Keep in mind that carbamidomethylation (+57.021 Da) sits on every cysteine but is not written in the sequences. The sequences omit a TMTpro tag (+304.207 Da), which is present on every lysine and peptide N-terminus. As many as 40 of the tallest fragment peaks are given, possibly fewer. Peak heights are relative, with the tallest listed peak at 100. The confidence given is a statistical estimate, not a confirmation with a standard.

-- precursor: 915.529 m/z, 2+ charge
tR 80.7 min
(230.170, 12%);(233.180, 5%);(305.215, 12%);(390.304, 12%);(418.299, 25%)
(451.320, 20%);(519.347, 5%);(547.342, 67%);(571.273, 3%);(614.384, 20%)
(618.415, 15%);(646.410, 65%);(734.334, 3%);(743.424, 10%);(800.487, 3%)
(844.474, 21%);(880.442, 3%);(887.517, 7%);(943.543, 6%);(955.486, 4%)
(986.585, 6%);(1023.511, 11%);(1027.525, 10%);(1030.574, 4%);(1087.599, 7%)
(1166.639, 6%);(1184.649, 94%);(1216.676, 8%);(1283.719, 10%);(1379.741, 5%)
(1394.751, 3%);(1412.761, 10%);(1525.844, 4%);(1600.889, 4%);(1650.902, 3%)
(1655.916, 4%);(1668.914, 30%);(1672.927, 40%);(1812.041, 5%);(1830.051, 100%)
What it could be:
1. IEVPGSVTEYK	very high, 99%
Modified residues: only the fixed ones | Calculated monoisotopic mass: 1829.0432 Da | Protein match: Mannose-6-phosphate isomerase (Mpi, Q68FX1) | Protein's organism: Rattus norvegicus | Observed mass: 1829.043 Da
Fragment ions:
(230.170, 12%) [?];(233.180, 5%) [?];(305.215, 12%) [tag ion];(390.304, 12%) [a1];(418.299, 25%) [b1]
(451.320, 20%) [y1];(519.347, 5%) [a2];(547.342, 67%) [b2];(571.273, 3%) [internal PGSVTE];(614.384, 20%) [y2]
(618.415, 15%) [a3];(646.410, 65%) [b3];(734.334, 3%) [?];(743.424, 10%) [y3];(800.487, 3%) [b5]
(844.474, 21%) [y4];(880.442, 3%) [?];(887.517, 7%) [b6];(943.543, 6%) [y5];(955.486, 4%) [?]
(986.585, 6%) [b7];(1023.511, 11%) [?];(1027.525, 10%) [?];(1030.574, 4%) [y6];(1087.599, 7%) [y7]
(1166.639, 6%) [y8-H2O];(1184.649, 94%) [y8];(1216.676, 8%) [b9];(1283.719, 10%) [y9];(1379.741, 5%) [b10]
(1394.751, 3%) [y10-H2O];(1412.761, 10%) [y10];(1525.844, 4%) [?];(1600.889, 4%) [?];(1650.902, 3%) [?]
(1655.916, 4%) [?];(1668.914, 30%) [?];(1672.927, 40%) [?];(1812.041, 5%) [?];(1830.051, 100%) [precursor]

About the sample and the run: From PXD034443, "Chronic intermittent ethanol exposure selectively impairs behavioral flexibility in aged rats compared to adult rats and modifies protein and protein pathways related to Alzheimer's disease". This one is from Rattus norvegicus. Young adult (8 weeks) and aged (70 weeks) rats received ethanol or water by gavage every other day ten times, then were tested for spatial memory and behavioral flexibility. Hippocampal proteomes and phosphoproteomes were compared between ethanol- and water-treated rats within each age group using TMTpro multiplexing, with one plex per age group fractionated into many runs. Recorded for this sample: material: hippocampus; time: young adult (8 weeks old at start); tmt mix: ethanol gavage and water gavage rats; fraction: 3. Enzyme used for proteolysis: trypsin. Instrument of acquisition: Q Exactive HF.